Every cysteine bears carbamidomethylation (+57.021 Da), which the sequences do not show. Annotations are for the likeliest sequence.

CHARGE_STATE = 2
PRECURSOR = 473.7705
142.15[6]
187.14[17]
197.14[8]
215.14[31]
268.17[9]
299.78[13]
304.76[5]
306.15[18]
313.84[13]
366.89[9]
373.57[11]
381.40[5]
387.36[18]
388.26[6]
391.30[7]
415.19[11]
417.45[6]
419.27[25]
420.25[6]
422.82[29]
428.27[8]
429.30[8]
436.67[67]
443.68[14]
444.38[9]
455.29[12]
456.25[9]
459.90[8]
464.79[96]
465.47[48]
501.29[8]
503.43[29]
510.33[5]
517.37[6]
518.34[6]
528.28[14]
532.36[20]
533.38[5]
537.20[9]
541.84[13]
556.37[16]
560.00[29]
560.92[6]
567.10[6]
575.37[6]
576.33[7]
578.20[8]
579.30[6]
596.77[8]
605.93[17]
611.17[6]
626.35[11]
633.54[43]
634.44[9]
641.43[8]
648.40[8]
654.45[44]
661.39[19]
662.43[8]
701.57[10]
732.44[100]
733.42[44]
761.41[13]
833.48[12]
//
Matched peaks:
306.15	y2 +MR
419.27	y3 +I
532.36	y4 +L
661.39	y5 +E
732.44	y6 +A
366.89	y6++
833.48	y7 +T
417.45	y7++
215.14	b2 +LT
415.19	b4 +AE
528.28	b5 +L
641.43	b6 +I
197.14	b2-H2O
268.17	b3-H2O
510.33	b5-H2O
187.14	a2
464.79	parent-H2O++
420.25	y3 13C
533.38	y4 13C
662.43	y5 13C
733.42	y6 13C
Call: LTAELIMR, secure, 99%
Precursor error: -5.6 ppm | Share of listed intensity explained: 43% | Cleavages seen: 6 of 7 | Precursor neutral mass: 945.526 Da | Order not shown by the fragments: M7-R8

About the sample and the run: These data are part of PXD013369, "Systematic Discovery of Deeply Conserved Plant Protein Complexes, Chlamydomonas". The sample derives from Chlamydomonas reinhardtii. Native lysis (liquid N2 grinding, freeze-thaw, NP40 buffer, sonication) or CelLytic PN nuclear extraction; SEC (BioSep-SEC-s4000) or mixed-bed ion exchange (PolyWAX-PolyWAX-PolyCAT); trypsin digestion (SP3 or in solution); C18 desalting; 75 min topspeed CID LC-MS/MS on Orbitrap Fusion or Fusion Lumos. Sample details: run type: fraction series; strain: UTEX 2337 (cell wall-less); material: whole cells; extract: nuclear extract (CelLytic PN kit); method: size exclusion fractionation (BioSep-SEC-s4000), Orbitrap Fusion; fraction: 34. Protein digestion was performed with trypsin. Fragment masses are of low resolution, good to about 0.5 m/z.